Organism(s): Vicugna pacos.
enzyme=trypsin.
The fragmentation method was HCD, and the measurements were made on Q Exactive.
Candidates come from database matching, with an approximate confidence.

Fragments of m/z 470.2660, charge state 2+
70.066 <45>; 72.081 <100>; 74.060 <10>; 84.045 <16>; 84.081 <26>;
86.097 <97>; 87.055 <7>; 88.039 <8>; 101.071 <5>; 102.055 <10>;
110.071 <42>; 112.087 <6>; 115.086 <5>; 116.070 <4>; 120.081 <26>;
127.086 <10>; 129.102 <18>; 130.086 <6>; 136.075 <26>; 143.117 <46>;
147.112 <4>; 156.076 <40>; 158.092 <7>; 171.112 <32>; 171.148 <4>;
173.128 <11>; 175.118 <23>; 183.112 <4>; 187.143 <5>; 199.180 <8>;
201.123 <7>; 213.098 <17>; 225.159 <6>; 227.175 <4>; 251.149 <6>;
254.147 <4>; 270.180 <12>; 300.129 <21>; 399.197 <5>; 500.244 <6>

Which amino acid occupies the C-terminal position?
The residue is histidine (H).

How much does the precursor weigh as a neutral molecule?
Subtract 1.00728 from the m/z and multiply the result by 2: 938.517 Da.

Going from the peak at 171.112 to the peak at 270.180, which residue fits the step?
The separation is 99.068, consistent with valine (V) at residue mass 99.068.

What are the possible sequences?
GLVAVTVSGH [near certain]

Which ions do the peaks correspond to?
Imm-V	72.081
Imm-L/I	86.097
a2	143.117
Imm-H	110.071
y1	156.076
b2	171.112
y3	300.129
y2	213.098
b3	270.180
int(VT-CO)	173.128
Imm-T	74.060
int(VT)	201.123
y5	500.244
y4	399.197
int(VT-H2O)	183.112